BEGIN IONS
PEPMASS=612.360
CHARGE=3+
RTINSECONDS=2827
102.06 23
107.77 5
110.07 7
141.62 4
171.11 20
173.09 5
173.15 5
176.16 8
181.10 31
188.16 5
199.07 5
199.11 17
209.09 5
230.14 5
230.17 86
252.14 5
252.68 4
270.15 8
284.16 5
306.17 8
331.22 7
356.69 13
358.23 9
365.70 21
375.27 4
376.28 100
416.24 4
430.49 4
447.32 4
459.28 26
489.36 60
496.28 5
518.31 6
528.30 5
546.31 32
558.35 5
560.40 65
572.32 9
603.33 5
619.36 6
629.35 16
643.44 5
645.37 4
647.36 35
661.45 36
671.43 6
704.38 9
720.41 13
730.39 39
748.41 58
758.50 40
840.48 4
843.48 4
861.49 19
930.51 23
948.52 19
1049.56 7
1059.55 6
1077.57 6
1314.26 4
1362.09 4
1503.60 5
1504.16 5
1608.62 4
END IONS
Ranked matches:
1. (tmt)-TQSTTLSEPTAIK(tmt) | 99%
Chemical formula: C74[13C]8H141N17[15N]2O27; Theoretical neutral mass: 1834.0453 Da; Share of listed intensity explained: 81%; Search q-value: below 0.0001; Source protein: Dystrophin (Dmd, P11531); Species: Mus musculus; Precursor neutral mass: 1834.058 Da; Order not fixed by the main ion series: none
Interpreted peaks: 102.06: imm(E), 171.11: int. PT-CO, 173.09: int. TA, 181.10: int. PT-H2O, 199.11: int. PT, 230.17: cleaved tag, 252.14: int. PTA-H2O, 270.15: int. PTA, 331.22: b1, 376.28: y1, 459.28: b2, 489.36: y2, 518.31: a3, 528.30: b3-H2O, 546.31: b3, 560.40: y3, 619.36: a4, 629.35: b4-H2O, 643.44: y4-H2O, 645.37: y10²⁺, 647.36: b4, 661.45: y4, 720.41: a5, 730.39: b5-H2O, 748.41: b5, 758.50: y5, 843.48: b6-H2O, 861.49: b6, 930.51: b7-H2O, 948.52: b7, 1059.55: b8-H2O, 1077.57: b8

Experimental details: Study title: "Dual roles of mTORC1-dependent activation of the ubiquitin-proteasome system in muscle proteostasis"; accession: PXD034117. The biological source of the sample is Mus musculus. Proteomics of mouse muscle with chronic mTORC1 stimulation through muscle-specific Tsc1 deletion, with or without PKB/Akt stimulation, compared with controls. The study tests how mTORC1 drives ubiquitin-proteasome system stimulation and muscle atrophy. The digestion used trypsin. Measured on Q Exactive HF.